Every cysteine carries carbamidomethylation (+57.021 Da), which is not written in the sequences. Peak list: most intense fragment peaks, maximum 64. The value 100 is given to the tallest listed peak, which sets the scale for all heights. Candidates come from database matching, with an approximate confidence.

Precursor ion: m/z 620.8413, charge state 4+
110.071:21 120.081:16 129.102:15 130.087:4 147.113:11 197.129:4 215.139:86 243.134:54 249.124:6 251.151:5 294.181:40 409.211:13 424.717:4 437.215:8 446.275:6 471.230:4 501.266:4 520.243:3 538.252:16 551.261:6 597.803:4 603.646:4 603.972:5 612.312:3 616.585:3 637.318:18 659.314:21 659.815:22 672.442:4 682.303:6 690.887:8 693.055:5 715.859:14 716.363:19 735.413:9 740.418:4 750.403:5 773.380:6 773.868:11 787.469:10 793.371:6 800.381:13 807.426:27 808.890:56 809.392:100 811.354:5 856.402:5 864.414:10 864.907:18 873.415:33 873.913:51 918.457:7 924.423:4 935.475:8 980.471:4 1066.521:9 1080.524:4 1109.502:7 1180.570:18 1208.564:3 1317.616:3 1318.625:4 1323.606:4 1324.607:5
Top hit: FEKAFLQHVLSQHQDLLSAIR
Probability correct: 90%
Chemical formula: C113H178N32O31
Monoisotopic mass: 2479.3336 Da
Precursor mass error: +1.0 ppm
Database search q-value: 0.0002
Measured neutral mass: 2479.336 Da
Assignments: 110.071 is Imm-H, 120.081 is Imm-F, 249.124 is a2, 446.275 is y4, 501.266 is b8^2, 603.646 is b15^3, 616.585 is parent-NH3^4, 672.442 is y6, 690.887 is y12^2, 735.413 is y19^3, 740.418 is y13^2, 787.469 is y7
Probably mixed in: LEADLHNMQGLVEDFK, 3+, precursor 620.31. Ions: 147.113 is y1, 243.134 is b2, 294.181 is y2, 409.211 is y3, 538.252 is y4, 637.318 is y5, 750.403 is y6, 807.426 is y7, 924.423 is b8, 1066.521 is y9, 1109.502 is b10, 1180.570 is y10

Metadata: This one is from Scophthalmus maximus. Recorded for this sample: material: liver lipid droplets; time: 48 hours post-injection; treatment: PBS injection (control). Peptides were generated by digestion with trypsin. Mass spectrometer: Q Exactive HF. Fragmentation method: HCD.